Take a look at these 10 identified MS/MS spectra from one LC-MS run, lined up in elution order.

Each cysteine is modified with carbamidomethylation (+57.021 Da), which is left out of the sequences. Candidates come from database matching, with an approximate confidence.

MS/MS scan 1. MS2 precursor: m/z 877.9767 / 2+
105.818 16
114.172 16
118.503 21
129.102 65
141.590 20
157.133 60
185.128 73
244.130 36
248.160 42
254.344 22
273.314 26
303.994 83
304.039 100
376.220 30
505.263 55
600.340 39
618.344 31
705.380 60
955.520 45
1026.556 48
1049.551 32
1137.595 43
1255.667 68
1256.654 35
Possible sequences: {"ALADKTQAHLSIEQTK picked at isotope +1": "99%"}
Calculated monoisotopic mass: 1752.9370 Da | Bonds covered: 10 of 15 | Protein's organism: Helicobacter cinaedi | Order taken from the database: A1-L2, A3-K5, H9-L10, T15-K16
Peak identities: {"129.102": "y1-18", "157.133": "a2", "185.128": "b2", "244.130": "DK internal", "248.160": "y2", "376.220": "y3", "505.263": "y4", "600.340": "b6", "618.344": "y5", "705.380": "y6", "955.520": "y8", "1026.556": "y9", "1137.595": "y10-17", "1255.667": "y11"}

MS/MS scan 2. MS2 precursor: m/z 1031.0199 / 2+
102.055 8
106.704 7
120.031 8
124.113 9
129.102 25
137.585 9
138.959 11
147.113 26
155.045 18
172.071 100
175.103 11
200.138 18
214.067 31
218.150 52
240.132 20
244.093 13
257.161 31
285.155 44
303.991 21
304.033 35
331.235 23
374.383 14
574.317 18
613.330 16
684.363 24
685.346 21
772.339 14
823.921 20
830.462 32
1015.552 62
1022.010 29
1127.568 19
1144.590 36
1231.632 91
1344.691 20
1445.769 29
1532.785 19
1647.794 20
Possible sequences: {"GNIENSTLSEGQKQNEIAK picked at isotope +1": "99%"}
Calculated monoisotopic mass: 2059.0182 Da | Bonds covered: 14 of 18 | Order taken from the database: G1-N2, G11-Q12, K13-Q14, N15-E16
Peak identities: {"102.055": "immonium E", "129.102": "y1-18", "147.113": "y1", "155.045": "b2-17", "172.071": "b2", "200.138": "y2-18", "218.150": "y2", "244.093": "EN internal", "257.161": "a3", "285.155": "b3", "331.235": "y3", "574.317": "y5", "684.363": "y6-18", "685.346": "y6-17", "823.921": "y15^2", "830.462": "y7", "1015.552": "y9", "1022.010": "p-17^2", "1127.568": "y10-17", "1144.590": "y10", "1231.632": "y11", "1344.691": "y12", "1445.769": "y13", "1532.785": "y14"}

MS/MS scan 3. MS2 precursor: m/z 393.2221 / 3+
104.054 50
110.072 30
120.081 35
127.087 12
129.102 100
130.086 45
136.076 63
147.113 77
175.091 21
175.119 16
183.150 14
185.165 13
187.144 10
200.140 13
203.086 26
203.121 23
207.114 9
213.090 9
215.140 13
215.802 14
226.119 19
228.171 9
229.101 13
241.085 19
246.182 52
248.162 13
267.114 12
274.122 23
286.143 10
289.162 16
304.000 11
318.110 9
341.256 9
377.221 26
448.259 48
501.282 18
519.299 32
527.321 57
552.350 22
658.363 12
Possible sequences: {"KIVADMAAMVK picked at isotope +1": "99%"}
Calculated monoisotopic mass: 1175.6406 Da | Bonds covered: 7 of 10 | Order taken from the database: K1-V3, A4-D5
Peak identities: {"104.054": "immonium M", "129.102": "y1-18", "130.086": "y1-17", "147.113": "y1", "228.171": "y2-18", "246.182": "y2", "274.122": "MAA internal", "286.143": "VAD internal", "318.110": "ADM internal", "341.256": "b3", "377.221": "y3", "448.259": "y4", "519.299": "y5", "527.321": "b5", "658.363": "b6"}

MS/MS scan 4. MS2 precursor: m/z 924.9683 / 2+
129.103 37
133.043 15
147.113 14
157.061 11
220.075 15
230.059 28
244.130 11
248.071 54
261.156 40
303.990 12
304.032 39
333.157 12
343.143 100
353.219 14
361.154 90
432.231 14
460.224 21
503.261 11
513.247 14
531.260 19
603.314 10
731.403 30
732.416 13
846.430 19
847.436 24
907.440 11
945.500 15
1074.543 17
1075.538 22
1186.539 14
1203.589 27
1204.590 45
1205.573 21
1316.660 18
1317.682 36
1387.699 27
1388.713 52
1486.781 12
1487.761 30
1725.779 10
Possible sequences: {"CSIVAIEEVDKNEVNK picked at isotope +2": "99%"}
Calculated monoisotopic mass: 1845.9142 Da | Bonds covered: 12 of 15 | Protein's organism: Helicobacter cinaedi | Order taken from the database: C1-S2, N12-V14
Peak identities: {"129.103": "y1-18", "133.043": "a1", "147.113": "y1", "220.075": "a2", "230.059": "b2-18", "244.130": "y2-17", "248.071": "b2", "261.156": "y2", "333.157": "a3", "343.143": "b3-18", "361.154": "b3", "432.231": "a4", "460.224": "b4", "503.261": "a5", "513.247": "b5-18", "531.260": "b5", "603.314": "y5", "731.403": "y6", "846.430": "y7", "847.436": "y7 isotope", "945.500": "y8", "1074.543": "y9", "1075.538": "y9 isotope", "1203.589": "y10", "1204.590": "y10 isotope", "1316.660": "y11", "1387.699": "y12", "1388.713": "y12 isotope", "1486.781": "y13"}

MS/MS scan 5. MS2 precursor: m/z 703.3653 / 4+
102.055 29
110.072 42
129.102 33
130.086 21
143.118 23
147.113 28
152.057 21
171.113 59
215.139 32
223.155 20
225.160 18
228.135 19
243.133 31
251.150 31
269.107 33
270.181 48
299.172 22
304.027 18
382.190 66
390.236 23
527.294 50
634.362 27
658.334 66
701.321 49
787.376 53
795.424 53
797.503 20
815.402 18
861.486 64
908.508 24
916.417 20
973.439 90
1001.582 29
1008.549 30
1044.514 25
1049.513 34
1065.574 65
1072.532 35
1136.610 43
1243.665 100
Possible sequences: {"LRDAAMEEGVIMHLPHTIYIESGVK picked at isotope +1": "90%"}
Calculated monoisotopic mass: 2808.4303 Da | Bonds covered: 10 of 24 | Protein's organism: Helicobacter cinaedi | Order taken from the database: L1-A5, V10-L14, P15-T17, Y19-E21, S22-V24
Peak identities: {"102.055": "immonium E", "110.072": "immonium H", "129.102": "y1-18", "130.086": "y1-17", "147.113": "y1", "270.181": "GVI internal", "382.190": "IMH internal", "390.236": "y4", "527.294": "b5", "658.334": "b6", "787.376": "b7", "795.424": "y7", "908.508": "y8", "916.417": "b8", "973.439": "b9", "1243.665": "y11"}

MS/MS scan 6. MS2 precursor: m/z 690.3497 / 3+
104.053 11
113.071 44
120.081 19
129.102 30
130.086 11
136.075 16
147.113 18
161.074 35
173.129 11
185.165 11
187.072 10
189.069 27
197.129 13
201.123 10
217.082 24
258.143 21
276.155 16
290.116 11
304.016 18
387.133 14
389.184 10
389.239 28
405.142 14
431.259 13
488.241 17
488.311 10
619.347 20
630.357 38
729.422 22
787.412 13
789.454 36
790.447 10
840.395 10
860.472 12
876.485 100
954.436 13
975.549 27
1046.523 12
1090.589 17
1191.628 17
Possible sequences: {"STKVTFDELGEMVAQGNLK picked at isotope +2": "90%"}
Calculated monoisotopic mass: 2066.0354 Da | Bonds covered: 6 of 18 | Protein's organism: Helicobacter cinaedi | Order taken from the database: S1-L9, G10-E11, A14-Q15, G16-L18
Peak identities: {"104.053": "immonium M", "120.081": "immonium F", "129.102": "y1-18", "130.086": "y1-17", "147.113": "y1", "431.259": "y4", "630.357": "y6", "729.422": "y7", "860.472": "y8", "1046.523": "y10"}

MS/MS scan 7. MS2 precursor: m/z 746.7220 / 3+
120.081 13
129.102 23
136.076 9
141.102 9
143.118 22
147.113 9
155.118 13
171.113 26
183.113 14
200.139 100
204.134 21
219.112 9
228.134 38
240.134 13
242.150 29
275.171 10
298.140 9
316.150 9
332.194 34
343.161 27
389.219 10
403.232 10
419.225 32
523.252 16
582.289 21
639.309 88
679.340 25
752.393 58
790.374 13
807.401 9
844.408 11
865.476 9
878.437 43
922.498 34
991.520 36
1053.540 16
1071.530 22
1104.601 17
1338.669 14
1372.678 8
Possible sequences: {"NIDLSVEKGDIMGIIGYSGAGK picked at isotope +1": "99%"}
Calculated monoisotopic mass: 2236.1409 Da | Bonds covered: 15 of 21 | Protein's organism: Helicobacter cinaedi | Order taken from the database: N1-I2, L4-K8, G9-D10
Peak identities: {"129.102": "y1-18", "136.076": "immonium Y", "143.118": "GI-28 internal", "147.113": "y1", "171.113": "GI internal", "200.139": "a2", "204.134": "y2", "228.134": "b2", "275.171": "y3", "298.140": "DLS-18 internal", "316.150": "DLS internal", "332.194": "y4", "343.161": "b3", "419.225": "y5", "582.289": "y6", "639.309": "y7", "752.393": "y8", "865.476": "y9", "922.498": "y10", "1053.540": "y11", "1071.530": "b10", "1338.669": "y14", "1372.678": "b13"}

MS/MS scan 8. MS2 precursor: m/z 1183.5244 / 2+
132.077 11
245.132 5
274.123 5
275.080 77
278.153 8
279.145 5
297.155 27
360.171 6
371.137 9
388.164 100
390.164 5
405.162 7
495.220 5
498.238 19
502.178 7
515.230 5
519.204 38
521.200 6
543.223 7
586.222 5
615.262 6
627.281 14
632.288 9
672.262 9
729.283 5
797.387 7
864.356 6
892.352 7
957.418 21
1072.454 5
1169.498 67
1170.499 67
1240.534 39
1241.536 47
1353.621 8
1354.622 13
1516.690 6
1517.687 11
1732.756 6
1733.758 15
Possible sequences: {"NCIMISEYIAPDCGLEGYMK picked at isotope +2": "99%"}
Calculated monoisotopic mass: 2363.0306 Da | Bonds covered: 14 of 19 | Protein's organism: Helicobacter cinaedi | Order taken from the database: N1-C2, S6-E7, G14-L15, G17-Y18, M19-K20
Peak identities: {"245.132": "IM internal", "274.123": "CI internal", "275.080": "b2", "278.153": "y2", "360.171": "a3", "371.137": "b3-17", "388.164": "b3", "405.162": "CIM internal", "498.238": "y4", "502.178": "b4-17", "519.204": "b4", "543.223": "PDCGL internal", "615.262": "b5-17", "627.281": "y5", "632.288": "b5", "672.262": "PDCGLE internal", "797.387": "y7", "957.418": "y8", "1072.454": "y9", "1169.498": "y10", "1170.499": "y10 isotope", "1240.534": "y11", "1241.536": "y11 isotope", "1353.621": "y12", "1354.622": "y12 isotope", "1516.690": "y13", "1517.687": "y13 isotope", "1732.756": "y15", "1733.758": "y15 isotope"}

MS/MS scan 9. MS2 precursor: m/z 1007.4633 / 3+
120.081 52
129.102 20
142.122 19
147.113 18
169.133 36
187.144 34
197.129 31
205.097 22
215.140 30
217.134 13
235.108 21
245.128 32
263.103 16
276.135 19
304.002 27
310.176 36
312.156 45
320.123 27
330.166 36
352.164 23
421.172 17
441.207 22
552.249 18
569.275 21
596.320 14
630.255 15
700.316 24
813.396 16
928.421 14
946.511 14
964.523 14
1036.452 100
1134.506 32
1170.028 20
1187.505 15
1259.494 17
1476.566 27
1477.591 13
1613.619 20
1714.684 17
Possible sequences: {"ITDFGFAPVPFLTHCEGSDDIMQMYK picked at isotope +1": "99%"}
Calculated monoisotopic mass: 3018.3602 Da | Bonds covered: 13 of 25 | Protein's organism: Helicobacter cinaedi | Order taken from the database: I1-T2, F4-F6, P8-V9, P10-L12, T13-E16, G17-D19, Q23-M24
Peak identities: {"120.081": "immonium F", "129.102": "y1-18", "147.113": "y1", "187.144": "a2", "197.129": "b2-18", "205.097": "FG internal", "215.140": "b2", "217.134": "PF-28 internal", "235.108": "DF-28 internal", "245.128": "PF internal", "263.103": "DF internal", "276.135": "GFA internal", "310.176": "y2", "312.156": "b3-18", "320.123": "DFG internal", "330.166": "b3", "352.164": "FGF internal", "421.172": "TDFG internal", "552.249": "y4-17", "569.275": "y4", "596.320": "PFLTH internal", "700.316": "y5", "813.396": "y6", "928.421": "y7", "1036.452": "y17^2", "1134.506": "y19^2", "1170.028": "y20^2", "1187.505": "y10", "1714.684": "y14"}

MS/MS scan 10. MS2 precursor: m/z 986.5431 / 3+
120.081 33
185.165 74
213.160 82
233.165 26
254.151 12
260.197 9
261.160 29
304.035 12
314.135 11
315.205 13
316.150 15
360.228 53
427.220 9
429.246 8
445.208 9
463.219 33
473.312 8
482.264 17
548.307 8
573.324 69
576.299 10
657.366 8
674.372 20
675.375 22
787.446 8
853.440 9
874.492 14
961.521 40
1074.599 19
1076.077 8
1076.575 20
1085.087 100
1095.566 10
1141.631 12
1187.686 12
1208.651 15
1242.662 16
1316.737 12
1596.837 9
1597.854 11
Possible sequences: {"VIFLSDIPGVLDENKELISSLTPSEIK picked at isotope +1": "99%"}
Calculated monoisotopic mass: 2955.6056 Da | Bonds covered: 13 of 26 | Protein's organism: Helicobacter cinaedi | Order taken from the database: V1-I2, S5-D6, P8-K15, S20-L21, P23-E25, I26-K27
Peak identities: {"120.081": "immonium F", "185.165": "a2", "213.160": "b2", "233.165": "IF-28 internal", "254.151": "PGV internal", "260.197": "y2", "261.160": "IF internal", "314.135": "PSE internal", "316.150": "LSD internal", "360.228": "b3", "427.220": "PSEI internal", "463.219": "FLSD internal", "473.312": "b4", "482.264": "PGVLD internal", "573.324": "y5", "657.366": "b6-18", "674.372": "y6", "675.375": "b6", "874.492": "y8", "961.521": "y9", "1074.599": "y10", "1076.077": "y20-18^2", "1076.575": "b20-18^2", "1085.087": "y20^2", "1141.631": "y21^2", "1187.686": "y11", "1242.662": "y23^2", "1316.737": "y12"}

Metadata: The sample under study is from Helicobacter cinaedi CCUG 18818 = ATCC BAA-847. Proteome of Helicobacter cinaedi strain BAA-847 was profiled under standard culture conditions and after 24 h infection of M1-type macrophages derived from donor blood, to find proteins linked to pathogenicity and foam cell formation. Recorded for this sample: strain: ATCC BAA-847. The digest was prepared with trypsin. Spectra from Q Exactive HF.